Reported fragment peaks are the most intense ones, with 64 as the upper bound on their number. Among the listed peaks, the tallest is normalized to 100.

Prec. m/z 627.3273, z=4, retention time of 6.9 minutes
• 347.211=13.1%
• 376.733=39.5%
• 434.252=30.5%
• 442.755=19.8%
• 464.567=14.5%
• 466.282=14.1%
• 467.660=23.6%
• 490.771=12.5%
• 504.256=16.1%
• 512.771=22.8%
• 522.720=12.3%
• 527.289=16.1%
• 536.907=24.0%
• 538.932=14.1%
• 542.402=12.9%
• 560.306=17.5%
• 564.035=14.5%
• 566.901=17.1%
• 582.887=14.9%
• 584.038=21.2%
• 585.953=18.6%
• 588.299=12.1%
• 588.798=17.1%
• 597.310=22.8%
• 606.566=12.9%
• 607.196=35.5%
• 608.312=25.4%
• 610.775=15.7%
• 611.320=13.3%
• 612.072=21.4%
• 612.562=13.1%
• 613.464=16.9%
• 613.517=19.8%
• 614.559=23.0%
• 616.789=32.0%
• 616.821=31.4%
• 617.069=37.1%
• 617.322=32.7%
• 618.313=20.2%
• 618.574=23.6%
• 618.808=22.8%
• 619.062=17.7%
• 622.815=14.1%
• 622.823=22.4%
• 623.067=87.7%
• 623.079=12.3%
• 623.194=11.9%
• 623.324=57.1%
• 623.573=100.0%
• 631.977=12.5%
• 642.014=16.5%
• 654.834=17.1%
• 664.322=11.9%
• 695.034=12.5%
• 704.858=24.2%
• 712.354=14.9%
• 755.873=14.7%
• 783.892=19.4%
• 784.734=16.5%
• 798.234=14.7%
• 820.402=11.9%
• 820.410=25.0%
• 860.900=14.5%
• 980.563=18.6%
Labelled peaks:
| m/z | ion |
|---|---|
| 376.73 | y6²⁺ |
| 434.25 | y7²⁺ |
| 504.26 | b13³⁺ |
| 512.77 | b8²⁺ |
| 622.82 | p-H2O⁴⁺ |
| 623.07 | p-NH3⁴⁺ |
| 623.08 | p-H2O⁴⁺ M+1 |
| 704.86 | y12-NH3²⁺ |
| 755.87 | b13²⁺ |
| 820.40 | b14²⁺ |
Best match: SYRGLQYRGRGSEEDRAPRPR
Confidence: 60%
Observed mass: 2505.280 Da

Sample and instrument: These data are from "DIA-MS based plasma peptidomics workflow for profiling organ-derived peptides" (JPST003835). Species: Mus musculus. Recorded for this sample: material: hippocampus; extract: endogenous peptide extract. Enzyme field: none; sample not digested. Instrument = timsTOF HT.